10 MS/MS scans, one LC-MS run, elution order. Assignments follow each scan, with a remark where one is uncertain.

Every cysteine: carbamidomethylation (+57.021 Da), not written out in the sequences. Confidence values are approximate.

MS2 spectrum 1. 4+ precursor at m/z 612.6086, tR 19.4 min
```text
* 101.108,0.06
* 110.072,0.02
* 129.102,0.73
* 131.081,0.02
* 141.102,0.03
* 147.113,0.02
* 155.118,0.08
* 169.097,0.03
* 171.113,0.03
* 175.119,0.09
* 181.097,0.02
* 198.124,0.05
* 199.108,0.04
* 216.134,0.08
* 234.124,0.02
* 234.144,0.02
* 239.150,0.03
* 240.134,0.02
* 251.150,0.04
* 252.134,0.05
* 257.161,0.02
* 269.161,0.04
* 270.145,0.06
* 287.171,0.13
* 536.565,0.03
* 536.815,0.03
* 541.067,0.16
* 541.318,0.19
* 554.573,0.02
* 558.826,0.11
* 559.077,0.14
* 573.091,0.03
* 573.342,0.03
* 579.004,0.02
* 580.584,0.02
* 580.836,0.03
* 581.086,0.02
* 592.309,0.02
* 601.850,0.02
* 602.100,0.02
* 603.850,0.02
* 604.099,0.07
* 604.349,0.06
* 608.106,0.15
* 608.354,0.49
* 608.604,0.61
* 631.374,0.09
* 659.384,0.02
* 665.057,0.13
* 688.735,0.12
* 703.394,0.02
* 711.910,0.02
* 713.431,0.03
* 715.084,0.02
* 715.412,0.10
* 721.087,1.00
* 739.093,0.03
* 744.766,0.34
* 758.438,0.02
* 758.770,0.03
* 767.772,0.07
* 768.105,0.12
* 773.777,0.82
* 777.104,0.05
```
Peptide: KSAPATGGVKKPHRYRPGTVALR
Certainty: 0.90
Peak assignments: 175.12 (y1) | 713.43 (y7) | 711.91 (y12^2) | 631.37 (y17^3) | 665.06 (y18^3) | 688.74 (y19^3) | 721.09 (y20^3) | 541.07 (y20^4) | 744.77 (y21^3) | 558.83 (y21^4) | 773.78 (y22^3) | 580.58 (y22^4) | 216.13 (b2) | 287.17 (b3) | 579.00 (b16^3) | 758.44 (b22^3) | 703.39 (y12-NH3^2) | 198.12 (b2-H2O) | 199.11 (b2-NH3) | 269.16 (b3-H2O) | 270.15 (b3-NH3) | 101.11 (a1) | 608.11 (precursor-H2O^4) | 608.35 (precursor-NH3^4) | 141.10 (internal-AP-CO) | 169.10 (internal-AP) | 171.11 (internal-VA) | 240.13 (internal-APA) | 110.07 (H immonium) | 541.32 (y20^4 13C) | 559.08 (y21^4 13C) | 580.84 (y22^4 13C) | 581.09 (y22^4 13C2) | 608.60 (precursor-NH3^4 13C) | 758.77 (b22^3 13C)

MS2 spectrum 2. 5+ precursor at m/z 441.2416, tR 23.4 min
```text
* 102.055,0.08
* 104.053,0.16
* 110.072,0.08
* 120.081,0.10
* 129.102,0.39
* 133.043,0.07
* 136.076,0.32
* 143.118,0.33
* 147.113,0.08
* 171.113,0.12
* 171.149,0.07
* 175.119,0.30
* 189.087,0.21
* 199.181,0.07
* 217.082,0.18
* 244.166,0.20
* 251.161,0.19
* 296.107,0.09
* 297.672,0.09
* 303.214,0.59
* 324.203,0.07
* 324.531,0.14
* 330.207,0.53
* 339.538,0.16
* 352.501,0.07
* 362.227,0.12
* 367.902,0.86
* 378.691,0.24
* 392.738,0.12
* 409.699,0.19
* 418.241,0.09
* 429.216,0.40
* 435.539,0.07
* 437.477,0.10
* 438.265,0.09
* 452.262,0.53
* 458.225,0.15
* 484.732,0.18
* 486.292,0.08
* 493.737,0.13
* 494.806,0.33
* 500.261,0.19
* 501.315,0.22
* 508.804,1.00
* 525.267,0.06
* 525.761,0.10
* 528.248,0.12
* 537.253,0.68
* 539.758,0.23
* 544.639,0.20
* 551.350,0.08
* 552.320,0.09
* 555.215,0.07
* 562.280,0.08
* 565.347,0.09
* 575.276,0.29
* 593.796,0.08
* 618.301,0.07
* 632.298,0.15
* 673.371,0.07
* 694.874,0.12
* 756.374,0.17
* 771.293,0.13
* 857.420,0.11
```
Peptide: RRGLKYELISETGGSHDKR
Certainty: 0.99
Peak assignments: 175.12 (y1) | 303.21 (y2) | 418.24 (y3) | 756.37 (y7) | 378.69 (y7^2) | 857.42 (y8) | 429.22 (y8^2) | 493.74 (y9^2) | 537.25 (y10^2) | 593.80 (y11^2) | 452.26 (b7^2) | 508.80 (b8^2) | 339.54 (b8^3) | 565.35 (b9^2) | 484.73 (y9-H2O^2) | 528.25 (y10-H2O^2) | 143.12 (internal-GL-CO) | 171.11 (internal-GL) | 189.09 (internal-SE-CO) | 217.08 (internal-SE) | 102.06 (E immonium) | 110.07 (H immonium) | 136.08 (Y immonium)

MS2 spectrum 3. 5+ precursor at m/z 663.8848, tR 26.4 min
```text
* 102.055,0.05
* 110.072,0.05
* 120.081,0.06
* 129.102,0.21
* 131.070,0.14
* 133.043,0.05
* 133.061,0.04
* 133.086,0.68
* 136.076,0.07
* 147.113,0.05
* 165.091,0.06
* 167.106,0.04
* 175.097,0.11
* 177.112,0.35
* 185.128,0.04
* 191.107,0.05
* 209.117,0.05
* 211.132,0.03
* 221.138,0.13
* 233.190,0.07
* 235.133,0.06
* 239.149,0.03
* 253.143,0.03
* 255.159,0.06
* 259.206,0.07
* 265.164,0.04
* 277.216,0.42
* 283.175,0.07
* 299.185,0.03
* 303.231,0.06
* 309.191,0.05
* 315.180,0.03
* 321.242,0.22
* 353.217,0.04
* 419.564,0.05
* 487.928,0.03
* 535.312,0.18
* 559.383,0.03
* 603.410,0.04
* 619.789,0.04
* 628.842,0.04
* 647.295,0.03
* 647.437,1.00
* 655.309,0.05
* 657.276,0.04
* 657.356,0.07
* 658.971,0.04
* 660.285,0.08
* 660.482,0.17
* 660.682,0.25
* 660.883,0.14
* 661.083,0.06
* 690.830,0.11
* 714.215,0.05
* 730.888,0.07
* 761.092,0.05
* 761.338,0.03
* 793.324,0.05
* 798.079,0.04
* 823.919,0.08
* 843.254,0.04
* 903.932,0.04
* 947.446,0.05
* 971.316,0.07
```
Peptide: DCDHADEQKCYSCGEFGHIQKDCTKVK
Certainty: 0.90
Peak assignments: 147.11 (y1) | 628.84 (y10^2) | 419.56 (y10^3) | 657.36 (y11^2) | 730.89 (y12^2) | 823.92 (y14^2) | 903.93 (y15^2) | 947.45 (y16^2) | 714.22 (b6) | 843.25 (b7) | 971.32 (b8) | 129.10 (y1-H2O) | 660.29 (precursor-H2O^5) | 660.48 (precursor-NH3^5) | 102.06 (E immonium) | 110.07 (H immonium) | 120.08 (F immonium) | 133.04 (C(cam) immonium) | 136.08 (Y immonium) | 660.68 (precursor-NH3^5 13C) | 660.88 (precursor-NH3^5 13C2) | 661.08 (precursor-NH3^5 13C3)

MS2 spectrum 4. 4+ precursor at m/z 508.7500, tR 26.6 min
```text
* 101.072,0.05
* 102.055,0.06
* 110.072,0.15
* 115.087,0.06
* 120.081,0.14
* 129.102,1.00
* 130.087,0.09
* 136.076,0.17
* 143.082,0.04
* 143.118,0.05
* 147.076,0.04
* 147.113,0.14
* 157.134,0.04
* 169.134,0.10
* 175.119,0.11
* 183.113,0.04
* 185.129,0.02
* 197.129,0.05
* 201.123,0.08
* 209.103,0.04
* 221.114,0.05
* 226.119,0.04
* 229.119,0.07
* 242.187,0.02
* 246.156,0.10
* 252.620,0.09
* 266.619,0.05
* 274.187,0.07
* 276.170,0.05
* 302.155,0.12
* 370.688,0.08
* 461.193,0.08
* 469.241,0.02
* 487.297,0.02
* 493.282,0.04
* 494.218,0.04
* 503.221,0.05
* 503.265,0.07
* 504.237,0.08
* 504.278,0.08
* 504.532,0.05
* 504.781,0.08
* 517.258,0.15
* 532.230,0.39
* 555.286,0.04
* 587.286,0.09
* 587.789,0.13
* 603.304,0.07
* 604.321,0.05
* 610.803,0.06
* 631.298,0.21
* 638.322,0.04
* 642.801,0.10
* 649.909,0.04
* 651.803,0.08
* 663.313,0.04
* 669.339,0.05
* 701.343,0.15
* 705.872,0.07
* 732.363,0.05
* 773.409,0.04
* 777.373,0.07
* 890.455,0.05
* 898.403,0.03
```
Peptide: SRGCAVVEFKM(+15.99)EESMKK
Certainty: 0.70
Next best: SRGCAVVEFKMEESM(+15.99)KK, probability 0.20
Peak assignments for the leading candidate: 147.11 (y1) | 493.28 (y4) | 898.40 (y7) | 587.29 (y9^2) | 651.80 (y10^2) | 701.34 (y11^2) | 461.19 (b4) | 532.23 (b5) | 266.62 (b5^2) | 631.30 (b6) | 129.10 (y1-H2O) | 130.09 (y1-NH3) | 555.29 (y9-CH4SO^2) | 642.80 (y10-H2O^2) | 669.34 (y11-CH4SO^2) | 504.24 (a5) | 603.30 (a6) | 102.06 (E immonium) | 120.08 (F immonium) | 587.79 (y9^2 13C)

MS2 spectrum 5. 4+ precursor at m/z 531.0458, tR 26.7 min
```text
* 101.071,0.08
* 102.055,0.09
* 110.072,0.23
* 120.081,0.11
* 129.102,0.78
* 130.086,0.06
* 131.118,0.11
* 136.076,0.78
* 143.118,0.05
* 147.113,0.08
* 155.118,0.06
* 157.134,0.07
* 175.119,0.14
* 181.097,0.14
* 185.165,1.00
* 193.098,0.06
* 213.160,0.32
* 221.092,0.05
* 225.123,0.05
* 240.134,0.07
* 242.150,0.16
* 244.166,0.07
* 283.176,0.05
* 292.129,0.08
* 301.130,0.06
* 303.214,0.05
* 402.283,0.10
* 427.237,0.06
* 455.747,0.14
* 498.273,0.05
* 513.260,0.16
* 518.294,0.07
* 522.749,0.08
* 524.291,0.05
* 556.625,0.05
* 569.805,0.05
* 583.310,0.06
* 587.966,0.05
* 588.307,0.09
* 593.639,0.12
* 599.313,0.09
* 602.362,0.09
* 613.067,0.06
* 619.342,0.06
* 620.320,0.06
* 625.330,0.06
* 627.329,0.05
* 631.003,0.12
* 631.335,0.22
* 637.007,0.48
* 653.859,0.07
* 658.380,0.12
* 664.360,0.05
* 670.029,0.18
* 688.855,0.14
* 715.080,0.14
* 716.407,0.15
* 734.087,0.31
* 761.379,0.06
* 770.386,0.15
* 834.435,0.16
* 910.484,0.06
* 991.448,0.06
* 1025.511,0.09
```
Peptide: IVLQKYHTIN(+0.98)GHNAEVRK
Certainty: 0.99
Peak assignments: 147.11 (y1) | 303.21 (y2) | 402.28 (y3) | 602.36 (y5) | 716.41 (y6) | 427.24 (y7^2) | 910.48 (y8) | 455.75 (y8^2) | 1025.51 (y9) | 513.26 (y9^2) | 569.81 (y10^2) | 620.32 (y11^2) | 688.86 (y12^2) | 770.39 (y13^2) | 834.44 (y14^2) | 556.63 (y14^3) | 599.31 (y15^3) | 637.01 (y16^3) | 670.03 (y17^3) | 213.16 (b2) | 129.10 (y1-H2O) | 130.09 (y1-NH3) | 761.38 (y13-H2O^2) | 185.17 (a2) | 242.15 (internal-LQ) | 301.13 (internal-YH) | 101.07 (Q immonium) | 102.06 (E immonium) | 110.07 (H immonium) | 136.08 (Y immonium)

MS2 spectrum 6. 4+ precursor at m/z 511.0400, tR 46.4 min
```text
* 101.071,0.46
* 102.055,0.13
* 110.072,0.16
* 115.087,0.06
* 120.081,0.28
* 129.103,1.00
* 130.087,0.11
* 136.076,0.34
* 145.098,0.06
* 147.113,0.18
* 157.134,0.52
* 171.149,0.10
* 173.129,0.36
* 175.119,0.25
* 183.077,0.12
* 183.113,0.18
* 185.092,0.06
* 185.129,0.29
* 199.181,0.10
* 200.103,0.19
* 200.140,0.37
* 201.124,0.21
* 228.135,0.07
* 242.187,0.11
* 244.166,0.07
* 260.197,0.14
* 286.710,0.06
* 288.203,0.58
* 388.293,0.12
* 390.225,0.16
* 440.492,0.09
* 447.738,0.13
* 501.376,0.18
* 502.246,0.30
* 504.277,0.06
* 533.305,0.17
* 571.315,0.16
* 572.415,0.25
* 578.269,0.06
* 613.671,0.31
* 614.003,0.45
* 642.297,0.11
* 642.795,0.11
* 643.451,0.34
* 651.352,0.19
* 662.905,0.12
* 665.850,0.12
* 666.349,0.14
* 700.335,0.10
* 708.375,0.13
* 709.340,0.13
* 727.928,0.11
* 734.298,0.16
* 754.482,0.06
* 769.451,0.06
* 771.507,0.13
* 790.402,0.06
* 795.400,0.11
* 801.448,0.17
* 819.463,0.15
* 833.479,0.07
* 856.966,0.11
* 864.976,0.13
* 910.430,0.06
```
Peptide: LAQQM(+15.99)ENRPSVQAALKLK
Certainty: 0.90
Peak assignments: 147.11 (y1) | 260.20 (y2) | 388.29 (y3) | 501.38 (y4) | 572.42 (y5) | 286.71 (y5^2) | 643.45 (y6) | 771.51 (y7) | 662.91 (y12^2) | 864.98 (y15^2) | 185.13 (b2) | 129.10 (y1-H2O) | 130.09 (y1-NH3) | 242.19 (y2-H2O) | 754.48 (y7-NH3) | 157.13 (a2) | 101.07 (Q immonium) | 102.06 (E immonium)

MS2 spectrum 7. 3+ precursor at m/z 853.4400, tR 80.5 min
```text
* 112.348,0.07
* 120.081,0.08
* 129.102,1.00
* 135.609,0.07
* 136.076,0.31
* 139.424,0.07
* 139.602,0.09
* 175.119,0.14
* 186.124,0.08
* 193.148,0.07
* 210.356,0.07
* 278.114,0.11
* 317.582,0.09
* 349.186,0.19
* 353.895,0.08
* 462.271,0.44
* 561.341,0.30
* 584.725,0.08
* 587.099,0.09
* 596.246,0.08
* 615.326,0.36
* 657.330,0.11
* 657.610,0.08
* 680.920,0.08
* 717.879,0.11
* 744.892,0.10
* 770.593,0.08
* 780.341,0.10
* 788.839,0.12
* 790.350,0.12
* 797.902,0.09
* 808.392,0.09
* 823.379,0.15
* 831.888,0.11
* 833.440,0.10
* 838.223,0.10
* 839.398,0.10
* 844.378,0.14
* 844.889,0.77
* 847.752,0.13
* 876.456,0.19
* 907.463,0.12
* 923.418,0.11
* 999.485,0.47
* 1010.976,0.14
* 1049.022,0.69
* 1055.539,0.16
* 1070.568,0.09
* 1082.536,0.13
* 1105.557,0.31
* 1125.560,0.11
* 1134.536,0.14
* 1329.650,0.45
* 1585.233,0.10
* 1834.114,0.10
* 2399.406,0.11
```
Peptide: YGKIVGCSVHKGFAFVQYVNER
Certainty: 0.90
Peak assignments: 175.12 (y1) | 808.39 (y6) | 907.46 (y7) | 1125.56 (y9) | 1329.65 (y11) | 797.90 (y13^2) | 999.49 (y17^2) | 1049.02 (y18^2) | 1105.56 (y19^2) | 349.19 (b3) | 462.27 (b4) | 561.34 (b5) | 615.33 (b11^2) | 847.75 (precursor-NH3^3) | 186.12 (internal-GK) | 120.08 (F immonium) | 136.08 (Y immonium)

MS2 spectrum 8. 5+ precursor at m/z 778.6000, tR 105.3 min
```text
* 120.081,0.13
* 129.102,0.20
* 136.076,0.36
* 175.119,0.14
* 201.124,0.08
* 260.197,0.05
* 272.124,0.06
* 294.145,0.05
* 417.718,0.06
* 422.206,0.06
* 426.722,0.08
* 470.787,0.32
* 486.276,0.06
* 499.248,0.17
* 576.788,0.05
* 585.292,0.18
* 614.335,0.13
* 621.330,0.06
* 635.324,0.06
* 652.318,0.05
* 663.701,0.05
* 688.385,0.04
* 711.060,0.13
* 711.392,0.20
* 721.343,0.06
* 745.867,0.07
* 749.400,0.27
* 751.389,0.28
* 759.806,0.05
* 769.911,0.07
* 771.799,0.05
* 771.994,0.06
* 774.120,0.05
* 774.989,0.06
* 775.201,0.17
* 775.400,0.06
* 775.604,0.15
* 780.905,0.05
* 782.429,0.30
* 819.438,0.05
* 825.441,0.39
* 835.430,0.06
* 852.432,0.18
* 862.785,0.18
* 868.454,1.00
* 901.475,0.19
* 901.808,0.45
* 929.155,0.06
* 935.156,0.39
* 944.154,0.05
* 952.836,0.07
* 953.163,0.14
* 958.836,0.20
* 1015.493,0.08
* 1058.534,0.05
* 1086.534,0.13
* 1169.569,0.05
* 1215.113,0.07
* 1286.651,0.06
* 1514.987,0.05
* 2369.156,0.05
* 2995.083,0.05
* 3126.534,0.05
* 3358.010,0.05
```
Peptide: SRGFGFVTYATVEEVDAAMNARPHKVDGRVVEPKR
Certainty: 0.90
Peak assignments: 175.12 (y1) | 470.79 (y8^2) | 663.70 (y17^3) | 711.06 (y19^3) | 749.40 (y20^3) | 782.43 (y21^3) | 825.44 (y22^3) | 868.45 (y23^3) | 901.48 (y24^3) | 935.16 (y25^3) | 958.84 (y26^3) | 652.32 (b6) | 751.39 (b7) | 852.43 (b8) | 426.72 (b8^2) | 1015.49 (b9) | 1086.53 (b10) | 1286.65 (b12) | 417.72 (b8-H2O^2) | 499.25 (b9-H2O^2) | 1169.57 (b11-H2O) | 585.29 (b11-H2O^2) | 635.32 (b12-NH3^2) | 1058.53 (a10) | 775.20 (precursor-NH3^5) | 201.12 (internal-VT) | 272.12 (internal-VDG) | 120.08 (F immonium) | 136.08 (Y immonium) | 711.39 (y19^3 13C) | 775.40 (precursor-NH3^5 13C) | 775.60 (precursor-NH3^5 13C2) | 901.81 (y24^3 13C)

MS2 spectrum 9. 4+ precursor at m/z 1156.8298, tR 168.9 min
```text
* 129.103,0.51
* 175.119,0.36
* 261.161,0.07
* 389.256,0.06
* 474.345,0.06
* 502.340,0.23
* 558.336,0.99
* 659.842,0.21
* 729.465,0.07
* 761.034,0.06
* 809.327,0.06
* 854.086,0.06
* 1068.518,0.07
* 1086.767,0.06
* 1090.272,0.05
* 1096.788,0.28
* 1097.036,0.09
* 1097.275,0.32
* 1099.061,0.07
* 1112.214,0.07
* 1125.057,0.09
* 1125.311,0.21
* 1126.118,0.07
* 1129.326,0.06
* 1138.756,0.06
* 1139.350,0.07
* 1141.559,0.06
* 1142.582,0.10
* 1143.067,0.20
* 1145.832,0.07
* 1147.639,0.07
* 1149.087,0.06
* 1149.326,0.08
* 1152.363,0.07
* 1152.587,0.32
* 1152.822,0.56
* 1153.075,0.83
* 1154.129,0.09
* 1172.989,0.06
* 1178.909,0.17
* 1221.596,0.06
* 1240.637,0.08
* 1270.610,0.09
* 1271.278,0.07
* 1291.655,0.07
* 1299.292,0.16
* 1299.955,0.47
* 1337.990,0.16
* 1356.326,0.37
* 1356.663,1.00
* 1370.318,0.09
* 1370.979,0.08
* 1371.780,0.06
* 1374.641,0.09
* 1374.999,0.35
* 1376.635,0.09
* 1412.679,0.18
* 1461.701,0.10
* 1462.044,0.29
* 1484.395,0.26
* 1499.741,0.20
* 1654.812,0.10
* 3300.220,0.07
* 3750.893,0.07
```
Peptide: KLFIGGLSFETTEESLRNYYEQWGKLTDCVVMRDPASKR
Certainty: 0.60
Peak assignments: 175.12 (y1) | 558.34 (y5) | 659.84 (y11^2) | 1299.29 (y32^3) | 1375.00 (y35^3) | 1412.68 (y36^3) | 1461.70 (y37^3) | 389.26 (b3) | 502.34 (b4) | 729.47 (b7) | 1356.33 (b34^3) | 474.35 (a4) | 1152.59 (precursor-NH3^4) | 1356.66 (b34^3 13C) | 1462.04 (y37^3 13C)

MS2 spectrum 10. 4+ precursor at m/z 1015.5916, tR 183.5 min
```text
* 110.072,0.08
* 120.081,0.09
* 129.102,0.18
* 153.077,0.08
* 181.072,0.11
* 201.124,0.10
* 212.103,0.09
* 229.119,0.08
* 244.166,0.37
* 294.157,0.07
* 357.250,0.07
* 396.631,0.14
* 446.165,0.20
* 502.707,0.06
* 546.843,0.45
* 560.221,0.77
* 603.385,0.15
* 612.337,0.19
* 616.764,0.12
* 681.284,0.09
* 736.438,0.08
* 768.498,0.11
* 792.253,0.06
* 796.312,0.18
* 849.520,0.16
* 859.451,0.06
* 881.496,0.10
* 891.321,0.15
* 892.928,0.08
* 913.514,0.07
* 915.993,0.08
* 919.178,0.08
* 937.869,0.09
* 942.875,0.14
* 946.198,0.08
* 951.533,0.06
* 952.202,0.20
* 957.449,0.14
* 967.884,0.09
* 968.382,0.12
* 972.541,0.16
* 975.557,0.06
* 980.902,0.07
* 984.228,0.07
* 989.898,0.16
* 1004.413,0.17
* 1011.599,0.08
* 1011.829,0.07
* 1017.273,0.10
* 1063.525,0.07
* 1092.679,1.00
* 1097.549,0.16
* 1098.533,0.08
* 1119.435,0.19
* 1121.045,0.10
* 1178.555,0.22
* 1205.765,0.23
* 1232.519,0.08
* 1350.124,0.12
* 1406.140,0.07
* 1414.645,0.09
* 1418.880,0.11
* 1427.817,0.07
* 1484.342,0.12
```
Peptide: (+43.01)-HLQLAIRNDEELNKLLGKVTIAQGGVLPNIQAVLLPK
Certainty: 0.90
Peak assignments: 244.17 (y2) | 357.25 (y3) | 768.50 (y7) | 1092.68 (y10) | 546.84 (y10^2) | 1205.77 (y11) | 603.39 (y11^2) | 1418.88 (y14) | 181.07 (b1) | 294.16 (b2) | 859.45 (b14^2) | 915.99 (b15^2) | 972.54 (b16^2) | 919.18 (b25^3) | 952.20 (b26^3) | 1484.34 (b27^2) | 989.90 (b27^3) | 129.10 (y1-H2O) | 153.08 (a1) | 201.12 (internal-VT) | 212.10 (internal-PN) | 110.07 (H immonium)

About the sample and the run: Sampled organism(s): Homo sapiens. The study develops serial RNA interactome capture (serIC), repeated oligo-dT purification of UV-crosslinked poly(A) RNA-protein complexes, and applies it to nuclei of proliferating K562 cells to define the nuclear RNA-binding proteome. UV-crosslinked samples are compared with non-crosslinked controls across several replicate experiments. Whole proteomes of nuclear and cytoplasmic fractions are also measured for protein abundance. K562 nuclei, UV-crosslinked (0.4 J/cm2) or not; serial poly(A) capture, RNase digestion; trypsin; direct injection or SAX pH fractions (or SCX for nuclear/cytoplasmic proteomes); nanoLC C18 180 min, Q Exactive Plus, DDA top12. Experimental condition: strain: K562; material: nuclear fraction; extract: total protein; method: nanoLC-MS/MS Q Exactive Plus, data-dependent; fraction: unfractionated. enzyme=trypsin. The method of fragmentation was HCD.